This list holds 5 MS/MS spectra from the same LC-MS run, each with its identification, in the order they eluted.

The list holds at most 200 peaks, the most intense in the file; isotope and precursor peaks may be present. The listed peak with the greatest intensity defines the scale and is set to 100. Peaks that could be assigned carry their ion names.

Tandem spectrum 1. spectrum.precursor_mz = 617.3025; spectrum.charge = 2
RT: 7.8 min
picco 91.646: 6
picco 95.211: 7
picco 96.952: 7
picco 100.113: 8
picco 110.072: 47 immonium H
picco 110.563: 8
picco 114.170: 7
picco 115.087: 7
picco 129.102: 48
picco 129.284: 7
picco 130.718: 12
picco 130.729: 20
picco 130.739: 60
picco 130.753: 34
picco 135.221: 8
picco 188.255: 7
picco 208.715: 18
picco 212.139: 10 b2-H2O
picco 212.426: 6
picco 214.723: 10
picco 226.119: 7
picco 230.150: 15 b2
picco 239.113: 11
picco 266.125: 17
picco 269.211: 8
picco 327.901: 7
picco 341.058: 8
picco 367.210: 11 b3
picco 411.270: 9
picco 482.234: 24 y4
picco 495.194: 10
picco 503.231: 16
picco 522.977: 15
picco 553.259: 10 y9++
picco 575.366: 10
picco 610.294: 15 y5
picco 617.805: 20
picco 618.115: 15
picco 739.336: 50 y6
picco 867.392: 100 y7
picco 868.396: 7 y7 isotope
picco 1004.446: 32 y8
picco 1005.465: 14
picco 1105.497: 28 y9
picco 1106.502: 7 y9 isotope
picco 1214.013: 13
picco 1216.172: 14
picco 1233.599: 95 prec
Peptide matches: {"KTHQEQGRSY": 0.99}
Theoretical neutral mass: 1232.5898 Da; Matched intensity: 49%; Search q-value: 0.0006; Residues whose order the peaks leave open: G7-Y10

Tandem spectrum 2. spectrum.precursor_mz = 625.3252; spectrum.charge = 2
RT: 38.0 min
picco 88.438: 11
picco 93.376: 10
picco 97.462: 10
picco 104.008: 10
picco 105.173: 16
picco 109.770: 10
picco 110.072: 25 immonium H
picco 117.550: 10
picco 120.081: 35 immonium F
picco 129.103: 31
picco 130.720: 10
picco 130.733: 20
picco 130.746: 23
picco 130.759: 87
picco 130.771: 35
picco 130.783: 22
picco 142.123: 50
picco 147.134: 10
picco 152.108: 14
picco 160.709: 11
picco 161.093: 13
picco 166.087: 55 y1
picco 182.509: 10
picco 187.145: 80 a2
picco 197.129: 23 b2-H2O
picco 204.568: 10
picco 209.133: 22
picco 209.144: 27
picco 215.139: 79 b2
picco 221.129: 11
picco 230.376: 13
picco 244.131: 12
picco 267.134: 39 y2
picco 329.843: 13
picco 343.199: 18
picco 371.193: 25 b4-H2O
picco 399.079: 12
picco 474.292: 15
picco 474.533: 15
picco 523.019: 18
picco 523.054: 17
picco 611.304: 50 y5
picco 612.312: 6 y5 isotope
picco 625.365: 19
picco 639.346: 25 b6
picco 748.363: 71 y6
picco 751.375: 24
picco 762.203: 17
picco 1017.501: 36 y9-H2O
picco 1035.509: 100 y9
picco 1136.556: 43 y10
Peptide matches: {"ITSSIHSKETF": 0.99}
Theoretical neutral mass: 1248.6350 Da; Matched intensity: 51%; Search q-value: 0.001; Residues whose order the peaks leave open: S3-I5, S7-E9

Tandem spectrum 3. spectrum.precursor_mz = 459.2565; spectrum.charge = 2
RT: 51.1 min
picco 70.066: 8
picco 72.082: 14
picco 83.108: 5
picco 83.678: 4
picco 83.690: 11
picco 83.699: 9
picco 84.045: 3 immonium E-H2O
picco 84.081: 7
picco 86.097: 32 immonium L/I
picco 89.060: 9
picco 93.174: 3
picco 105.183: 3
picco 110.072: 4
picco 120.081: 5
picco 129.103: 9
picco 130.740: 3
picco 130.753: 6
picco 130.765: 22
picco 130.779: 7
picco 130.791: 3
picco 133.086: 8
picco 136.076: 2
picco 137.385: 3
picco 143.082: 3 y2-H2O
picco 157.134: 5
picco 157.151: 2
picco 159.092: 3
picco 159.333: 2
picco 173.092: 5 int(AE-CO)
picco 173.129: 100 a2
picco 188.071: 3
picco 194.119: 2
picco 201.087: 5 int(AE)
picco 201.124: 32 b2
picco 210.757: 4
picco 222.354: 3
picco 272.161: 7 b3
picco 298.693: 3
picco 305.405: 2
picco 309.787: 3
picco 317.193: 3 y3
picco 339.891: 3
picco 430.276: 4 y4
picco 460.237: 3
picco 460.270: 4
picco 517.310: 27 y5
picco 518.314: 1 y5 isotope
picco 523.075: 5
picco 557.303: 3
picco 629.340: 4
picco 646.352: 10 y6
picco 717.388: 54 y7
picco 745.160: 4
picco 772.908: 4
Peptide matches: {"SLAESLRAA": 0.95}
Theoretical neutral mass: 916.4978 Da; Matched intensity: 58%; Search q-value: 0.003; Residues whose order the peaks leave open: S1-L2, R7-A9

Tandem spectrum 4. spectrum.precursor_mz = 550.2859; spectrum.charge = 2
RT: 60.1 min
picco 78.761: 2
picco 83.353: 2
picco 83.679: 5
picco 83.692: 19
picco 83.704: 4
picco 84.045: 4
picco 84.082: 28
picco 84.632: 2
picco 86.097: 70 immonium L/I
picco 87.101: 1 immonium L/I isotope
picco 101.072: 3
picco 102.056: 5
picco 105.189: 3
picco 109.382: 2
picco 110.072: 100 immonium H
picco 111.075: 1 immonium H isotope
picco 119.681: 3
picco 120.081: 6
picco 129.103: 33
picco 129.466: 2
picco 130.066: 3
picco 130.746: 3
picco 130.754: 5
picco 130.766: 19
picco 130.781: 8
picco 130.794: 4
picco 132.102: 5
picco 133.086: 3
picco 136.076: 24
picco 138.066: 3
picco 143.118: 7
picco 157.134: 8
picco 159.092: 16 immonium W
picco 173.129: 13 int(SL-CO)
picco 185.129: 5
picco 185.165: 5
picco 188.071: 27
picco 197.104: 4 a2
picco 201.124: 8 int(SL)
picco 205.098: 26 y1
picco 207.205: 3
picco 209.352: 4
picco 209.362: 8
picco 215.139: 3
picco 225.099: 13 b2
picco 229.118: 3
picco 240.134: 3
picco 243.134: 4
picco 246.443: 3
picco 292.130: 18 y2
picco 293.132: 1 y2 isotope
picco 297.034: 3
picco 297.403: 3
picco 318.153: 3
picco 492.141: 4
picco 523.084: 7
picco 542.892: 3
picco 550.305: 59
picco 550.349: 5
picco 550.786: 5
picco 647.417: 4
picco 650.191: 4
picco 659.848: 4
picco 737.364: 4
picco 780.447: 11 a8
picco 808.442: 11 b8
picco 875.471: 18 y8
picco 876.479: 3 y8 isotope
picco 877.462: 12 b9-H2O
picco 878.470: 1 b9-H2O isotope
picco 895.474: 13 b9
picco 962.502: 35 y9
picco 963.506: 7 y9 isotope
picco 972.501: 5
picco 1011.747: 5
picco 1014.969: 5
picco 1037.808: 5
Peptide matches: {"HSARVGSLSW": 0.90}
Theoretical neutral mass: 1098.5570 Da; Matched intensity: 48%; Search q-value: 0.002; Residues whose order the peaks leave open: A3-L8

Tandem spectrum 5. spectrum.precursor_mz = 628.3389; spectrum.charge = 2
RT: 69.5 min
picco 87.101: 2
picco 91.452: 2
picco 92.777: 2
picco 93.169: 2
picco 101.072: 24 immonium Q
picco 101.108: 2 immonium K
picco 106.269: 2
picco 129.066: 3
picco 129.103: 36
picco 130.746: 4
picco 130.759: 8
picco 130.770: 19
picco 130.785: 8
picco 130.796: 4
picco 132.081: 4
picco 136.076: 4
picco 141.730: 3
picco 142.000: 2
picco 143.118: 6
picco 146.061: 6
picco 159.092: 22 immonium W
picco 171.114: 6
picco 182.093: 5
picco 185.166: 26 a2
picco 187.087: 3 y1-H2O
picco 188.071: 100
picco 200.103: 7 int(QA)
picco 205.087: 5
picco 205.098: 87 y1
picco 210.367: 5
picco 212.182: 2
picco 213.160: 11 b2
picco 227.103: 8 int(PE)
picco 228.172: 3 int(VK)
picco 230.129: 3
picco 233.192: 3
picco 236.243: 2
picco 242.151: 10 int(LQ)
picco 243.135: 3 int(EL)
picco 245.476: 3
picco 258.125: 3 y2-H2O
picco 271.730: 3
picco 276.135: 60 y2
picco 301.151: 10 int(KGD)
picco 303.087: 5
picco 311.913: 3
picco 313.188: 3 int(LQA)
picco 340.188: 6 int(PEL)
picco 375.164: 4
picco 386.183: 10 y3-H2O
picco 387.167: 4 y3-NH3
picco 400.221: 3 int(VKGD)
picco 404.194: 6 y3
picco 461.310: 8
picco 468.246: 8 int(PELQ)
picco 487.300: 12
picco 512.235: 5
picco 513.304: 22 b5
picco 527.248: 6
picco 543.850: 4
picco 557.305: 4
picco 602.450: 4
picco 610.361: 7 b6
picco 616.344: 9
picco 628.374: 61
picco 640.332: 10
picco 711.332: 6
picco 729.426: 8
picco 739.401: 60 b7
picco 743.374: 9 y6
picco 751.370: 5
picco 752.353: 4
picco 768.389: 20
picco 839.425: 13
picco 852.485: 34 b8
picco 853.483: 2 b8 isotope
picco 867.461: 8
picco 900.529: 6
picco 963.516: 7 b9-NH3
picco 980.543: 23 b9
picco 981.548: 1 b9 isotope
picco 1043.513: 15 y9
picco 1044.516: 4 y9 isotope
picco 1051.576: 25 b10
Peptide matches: {"IVKGDPELQAW": 0.99}
Theoretical neutral mass: 1254.6608 Da; Matched intensity: 53%; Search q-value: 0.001; Residues whose order the peaks leave open: I1-V2, K3-D5

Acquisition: Origin (species): Homo sapiens. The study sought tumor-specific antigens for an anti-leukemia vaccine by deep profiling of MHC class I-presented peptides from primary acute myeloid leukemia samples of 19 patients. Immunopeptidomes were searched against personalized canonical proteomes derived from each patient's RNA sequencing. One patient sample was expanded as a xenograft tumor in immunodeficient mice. Sample conditions: material: leukemic blasts; clinical group: acute myeloid leukemia; extract: MHC class I peptides. The spectra come from peptides that were not subjected to protease digestion. The instrument in this experiment was Q Exactive HF.